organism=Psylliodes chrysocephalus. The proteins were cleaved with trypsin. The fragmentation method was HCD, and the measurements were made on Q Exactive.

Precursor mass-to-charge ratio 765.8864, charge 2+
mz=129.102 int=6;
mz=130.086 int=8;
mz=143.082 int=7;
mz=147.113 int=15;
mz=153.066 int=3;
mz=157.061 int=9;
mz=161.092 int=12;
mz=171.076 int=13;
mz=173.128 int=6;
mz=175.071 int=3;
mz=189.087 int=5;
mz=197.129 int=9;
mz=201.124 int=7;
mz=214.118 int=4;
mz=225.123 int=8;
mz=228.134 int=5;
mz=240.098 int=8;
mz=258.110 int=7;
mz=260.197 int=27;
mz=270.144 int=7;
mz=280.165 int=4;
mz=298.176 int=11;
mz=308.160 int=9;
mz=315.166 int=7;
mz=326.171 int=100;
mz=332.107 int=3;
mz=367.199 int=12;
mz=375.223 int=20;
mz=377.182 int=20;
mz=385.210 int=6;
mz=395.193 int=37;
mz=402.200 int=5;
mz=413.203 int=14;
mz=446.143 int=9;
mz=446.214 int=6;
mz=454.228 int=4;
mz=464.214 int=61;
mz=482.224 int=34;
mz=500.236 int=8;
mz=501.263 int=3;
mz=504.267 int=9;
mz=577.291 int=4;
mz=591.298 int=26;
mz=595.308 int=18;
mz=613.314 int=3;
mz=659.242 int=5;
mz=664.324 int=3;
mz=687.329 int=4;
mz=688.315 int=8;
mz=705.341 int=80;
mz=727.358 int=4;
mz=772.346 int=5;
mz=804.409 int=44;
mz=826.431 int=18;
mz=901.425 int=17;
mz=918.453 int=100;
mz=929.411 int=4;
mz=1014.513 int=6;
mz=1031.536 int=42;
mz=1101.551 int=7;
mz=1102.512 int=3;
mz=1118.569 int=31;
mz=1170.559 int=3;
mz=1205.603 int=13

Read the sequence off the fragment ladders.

Precursor at m/z 765.8864 and 2+, hence neutral mass 1529.758 Da.

y ladder as read from the C-terminus, with water plus a proton (19.018) as the base:
y1 147.113: +128.095 = K
y2 260.197: +113.084 = L/I
y3 375.223: +115.026 = D
y4 504.267: +129.044 = E
y5 591.298: +87.031 = S
y6 705.341: +114.043 = N
y7 804.409: +99.068 = V
y8 918.453: +114.044 = N
y9 1031.536: +113.083 = L/I
y10 1118.569: +87.033 = S
y11 1205.603: +87.034 = S
End of the y ladder to MH+: 325.16 = unidentified residues

From the N-terminus, the b series, with one proton (1.007) as its origin:
b? 225.123: +224.116 = unidentified residues
b? 326.171: +101.048 = T
b? 413.203: +87.032 = S
b? 500.236: +87.033 = S
b? 613.314: +113.078 = L/I
b? 727.358: +114.044 = N
b? 826.431: +99.073 = V

The steps fix <224.116>TSSLNVNSEDLK, where a mass stands for residues that they leave open. Any L could be I.

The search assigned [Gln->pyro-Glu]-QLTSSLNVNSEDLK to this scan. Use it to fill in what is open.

Gap 224.116 -> [Gln->pyro-Glu]-QL (224.116)
The whole peptide comes to 1529.757 Da, against 1529.758 measured.

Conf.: confident, 99%
Peaks accounted for: 326.171 (b3) | 918.453 (y8) | 705.341 (y6) | 804.409 (y7) | 1031.536 (y9) | 395.193 (b4-H2O) | 482.224 (b5-H2O) | 1118.569 (y10) | 260.197 (y2) | 591.298 (y5) | 375.223 (y3) | 826.431 (b8) | 595.308 (b6-H2O) | 901.425 (y8-NH3) | 147.113 (y1) | 413.203 (b4) | 1205.603 (y11) | 171.076 (internal TS-H2O) | 161.092 (internal TS-CO) | 298.176 (a3) | 504.267 (y4) | 157.061 (internal SS-H2O) | 308.160 (b3-H2O) | 197.129 (a2) | 225.123 (b2) | 688.315 (y6-NH3) | 500.236 (b5) | 130.086 (y1-NH3) | 315.166 (internal SLN) | 1101.551 (y10-NH3) | 201.124 (internal SL) | 129.102 (y1-H2O) | 173.128 (internal SL-CO) | 385.210 (a4) | 1014.513 (y9-NH3) | 402.200 (internal SSLN) | 228.134 (internal LN) | 189.087 (internal TS) | 214.118 (internal NV) | 727.358 (b7) | 687.329 (y6-H2O) | 332.107 (internal SED) | 175.071 (internal SS) | 613.314 (b6)